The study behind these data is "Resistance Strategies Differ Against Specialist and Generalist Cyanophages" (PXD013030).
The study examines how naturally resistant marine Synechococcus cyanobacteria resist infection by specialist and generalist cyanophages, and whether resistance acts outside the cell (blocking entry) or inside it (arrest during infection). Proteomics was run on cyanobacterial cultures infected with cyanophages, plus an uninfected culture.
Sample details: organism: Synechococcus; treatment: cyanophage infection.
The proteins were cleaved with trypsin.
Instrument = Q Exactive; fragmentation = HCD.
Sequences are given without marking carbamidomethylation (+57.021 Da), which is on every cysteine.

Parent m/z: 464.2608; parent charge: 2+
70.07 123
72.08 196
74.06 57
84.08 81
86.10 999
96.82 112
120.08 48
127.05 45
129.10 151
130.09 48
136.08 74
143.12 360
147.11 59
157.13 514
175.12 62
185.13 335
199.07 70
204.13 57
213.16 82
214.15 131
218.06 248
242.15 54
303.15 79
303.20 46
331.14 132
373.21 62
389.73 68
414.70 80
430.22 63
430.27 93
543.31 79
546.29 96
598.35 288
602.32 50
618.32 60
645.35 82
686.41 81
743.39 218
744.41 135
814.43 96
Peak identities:
147.11: y1 +K
373.21: y3 +PE
430.22: y4 +G
543.31: y5 +L
743.39: y7 +AE
814.43: y8 +A
185.13: b2 +LA
129.10: y1-H2O
130.09: y1-NH3
157.13: a2
70.07: imm. P
84.08: imm. K-NH3
86.10: imm. L/I
Peptide candidates: {"LAAELGPEK": "99%"}
Elemental formula: C41H70N10O14
Bond coverage: 6 of 8
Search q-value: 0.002
Measured neutral mass: 926.507 Da
Order not fixed by the main ion series: A3-E4, P7-E8